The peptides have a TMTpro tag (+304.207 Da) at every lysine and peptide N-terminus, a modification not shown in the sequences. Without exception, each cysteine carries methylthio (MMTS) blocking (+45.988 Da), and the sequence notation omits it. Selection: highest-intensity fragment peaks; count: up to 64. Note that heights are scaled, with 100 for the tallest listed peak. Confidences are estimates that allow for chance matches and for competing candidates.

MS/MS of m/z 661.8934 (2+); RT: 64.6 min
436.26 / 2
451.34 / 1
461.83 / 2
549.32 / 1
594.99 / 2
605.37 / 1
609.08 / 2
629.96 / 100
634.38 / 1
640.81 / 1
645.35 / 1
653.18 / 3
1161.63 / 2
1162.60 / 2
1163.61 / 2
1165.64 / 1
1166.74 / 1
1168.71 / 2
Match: NTLAAM[Oxidation]LIR (low, 60%); alternatively none of these (low, 40%)
Neutral mass: 1321.772 Da
Explained peaks: no ion series assigned

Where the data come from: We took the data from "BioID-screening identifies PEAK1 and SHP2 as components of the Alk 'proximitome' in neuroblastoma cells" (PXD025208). Sample: Homo sapiens. Experimental condition: strain: neuroblastoma cell line expressing inducible ALK-BirA*; material: cells; extract: streptavidin pull-down of biotinylated proteins. The peptides result from digestion with trypsin. MS/MS on Orbitrap Fusion Lumos, fragmentation by CID. Fragment tolerance: 0.5 m/z.